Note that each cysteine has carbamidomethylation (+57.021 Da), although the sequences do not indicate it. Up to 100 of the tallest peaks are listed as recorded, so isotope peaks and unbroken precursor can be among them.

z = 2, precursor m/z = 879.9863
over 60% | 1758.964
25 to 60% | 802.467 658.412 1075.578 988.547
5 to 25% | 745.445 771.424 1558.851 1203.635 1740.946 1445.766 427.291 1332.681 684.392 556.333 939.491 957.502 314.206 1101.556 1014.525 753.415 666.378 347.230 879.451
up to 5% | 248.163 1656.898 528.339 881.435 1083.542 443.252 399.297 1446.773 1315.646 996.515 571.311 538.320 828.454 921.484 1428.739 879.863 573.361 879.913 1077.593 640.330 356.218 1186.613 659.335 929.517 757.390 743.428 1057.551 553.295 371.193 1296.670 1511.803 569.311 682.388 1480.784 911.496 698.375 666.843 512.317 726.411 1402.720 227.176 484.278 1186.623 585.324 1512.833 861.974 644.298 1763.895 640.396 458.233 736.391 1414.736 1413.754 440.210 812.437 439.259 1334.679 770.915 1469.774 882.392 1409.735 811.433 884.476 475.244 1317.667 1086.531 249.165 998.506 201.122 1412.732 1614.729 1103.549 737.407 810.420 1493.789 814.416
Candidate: TVIIEQSWGSPK(+86.04)VTK (confidence 90%)
Elemental formula: C80H131N19O25
Mass error: +1.0 ppm
Bond coverage: 11 of 14
Source protein: 60 kDa heat shock protein, mitochondrial (Hspd1, P63038)
Position in protein: 61-75
Protein's organism: Mus musculus
Residues the ladder does not order: T1-V2, P11-K12, T14-K15
Peak labels: [(1758.964, "prec"), (802.467, "y7"), (658.412, "y5"), (1075.578, "y9"), (988.547, "y8"), (745.445, "y6"), (771.424, "b7"), (1558.851, "y13"), (1203.635, "y10"), (1445.766, "y12"), (427.291, "b4"), (1332.681, "y11"), (684.392, "b6"), (556.333, "b5"), (939.491, "b8-H2O"), (957.502, "b8"), (314.206, "b3"), (1101.556, "b10"), (1014.525, "b9"), (753.415, "b7-H2O"), (666.378, "b6-H2O"), (347.230, "y3"), (248.163, "y2"), (528.339, "a5"), (1083.542, "b10-H2O"), (399.297, "a4"), (1446.773, "y12 isotope"), (1315.646, "y11-NH3"), (996.515, "b9-H2O"), (538.320, "b5-H2O"), (1428.739, "y12-NH3"), (356.218, "internal IIE"), (1186.613, "y10-NH3"), (743.428, "a7"), (371.193, "internal IEQ"), (1511.803, "b13"), (666.843, "y11++"), (227.176, "internal II"), (484.278, "internal IIEQ"), (770.915, "y13-H2O++"), (249.165, "y2 isotope"), (201.122, "b2"), (1412.732, "b12"), (1493.789, "b13-H2O")]

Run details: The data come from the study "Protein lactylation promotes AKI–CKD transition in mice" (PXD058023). Species of origin: Mus musculus. Recorded for this sample: material: kidney. The protease used was trypsin. Data acquired on timsTOF Pro. Fragments with a clear isotope pattern were recalculated as singly charged ions.